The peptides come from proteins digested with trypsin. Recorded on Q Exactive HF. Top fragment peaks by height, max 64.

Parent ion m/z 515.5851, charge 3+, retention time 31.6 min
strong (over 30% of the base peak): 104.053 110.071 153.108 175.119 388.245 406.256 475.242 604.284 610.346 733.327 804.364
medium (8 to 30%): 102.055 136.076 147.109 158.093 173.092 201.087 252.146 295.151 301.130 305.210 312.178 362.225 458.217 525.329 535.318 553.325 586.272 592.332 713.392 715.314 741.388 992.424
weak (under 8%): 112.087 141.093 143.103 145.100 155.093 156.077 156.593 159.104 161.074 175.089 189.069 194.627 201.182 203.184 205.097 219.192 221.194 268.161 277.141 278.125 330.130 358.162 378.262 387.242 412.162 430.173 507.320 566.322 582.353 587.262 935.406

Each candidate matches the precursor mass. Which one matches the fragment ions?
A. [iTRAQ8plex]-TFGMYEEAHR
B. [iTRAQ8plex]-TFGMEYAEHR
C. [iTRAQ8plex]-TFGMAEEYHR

Choice C ([iTRAQ8plex]-TFGMAEEYHR). In terms of matched b and y ions, the counts are 10 for A, 10 for B and 13 for C.

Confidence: 99%
Labelled peaks:
102.06 immonium E
104.05 immonium M
110.07 immonium H
112.09 immonium R-NH3
136.08 immonium Y
156.59 y2 2+
158.09 y1-NH3
161.07 internal GM-CO
173.09 internal AE-CO
175.12 y1
189.07 internal GM
201.09 internal AE
205.10 internal FG
295.15 y2-NH3
301.13 internal YH
312.18 y2
330.13 internal AEE
358.16 y5-H2O 2+
378.26 a1
406.26 b1
412.16 internal EYH-H2O
430.17 internal EYH
458.22 y3-NH3
475.24 y3
525.33 a2
535.32 b2-H2O
553.33 b2
582.35 a3
586.27 y4-H2O
587.26 y4-NH3
592.33 b3-H2O
604.28 y4
610.35 b3
713.39 a4
715.31 y5-H2O
733.33 y5
741.39 b4
804.36 y6
935.41 y7
992.42 y8